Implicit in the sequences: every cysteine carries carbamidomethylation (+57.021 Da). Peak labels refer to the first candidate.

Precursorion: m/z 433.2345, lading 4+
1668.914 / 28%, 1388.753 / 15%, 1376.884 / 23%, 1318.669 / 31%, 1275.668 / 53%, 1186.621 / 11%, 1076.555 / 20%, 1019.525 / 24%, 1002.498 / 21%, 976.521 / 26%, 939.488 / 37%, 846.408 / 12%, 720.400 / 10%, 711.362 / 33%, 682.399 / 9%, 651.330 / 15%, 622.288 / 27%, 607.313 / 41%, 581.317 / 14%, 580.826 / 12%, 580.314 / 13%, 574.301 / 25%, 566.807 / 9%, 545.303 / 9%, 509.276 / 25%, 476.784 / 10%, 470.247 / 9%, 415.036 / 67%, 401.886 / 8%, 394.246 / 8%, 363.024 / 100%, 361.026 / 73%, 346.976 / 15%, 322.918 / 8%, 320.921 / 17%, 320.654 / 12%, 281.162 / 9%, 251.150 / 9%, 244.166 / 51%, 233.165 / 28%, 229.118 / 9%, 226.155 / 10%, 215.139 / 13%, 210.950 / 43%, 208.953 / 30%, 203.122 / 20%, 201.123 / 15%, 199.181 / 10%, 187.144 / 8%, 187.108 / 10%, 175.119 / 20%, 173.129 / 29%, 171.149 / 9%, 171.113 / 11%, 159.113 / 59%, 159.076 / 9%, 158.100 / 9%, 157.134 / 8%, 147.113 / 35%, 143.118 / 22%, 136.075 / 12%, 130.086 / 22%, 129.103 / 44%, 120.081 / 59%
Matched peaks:
244.166: y2
129.103: y1-H2O
147.113: y1
711.362: y6
1318.669: y11
509.276: b5-H2O
574.301: y5
1019.525: y8
130.086: y1-NH3
1002.498: y8-NH3
651.330: y11-NH3²⁺
580.314: b6-H2O
1186.621: y10-NH3
226.155: y2-H2O
281.162: b3-H2O
566.807: y9²⁺
394.246: b4-H2O
401.886: y10³⁺
Possible identities:
1) QGLLDALHK[Carbamyl]HGCLPK: 85%
Modified residues: carbamylation on K9
Elemental formula: C75H124N24O21S
Cleavages seen: 8 of 14
Residues the ladder does not order: Q1-L4, H8-K9, G11-L13

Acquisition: Sample: Enterobacter cloacae. Recorded for this sample: strain: ATCC 23355; material: cell lysate; extract: streptavidin enrichment of click-labelled proteins. Proteins were proteolysed with trypsin. Acquired on Q Exactive Plus. Fragment m/z values are singly charged equivalents where a charge could be assigned, and as recorded otherwise.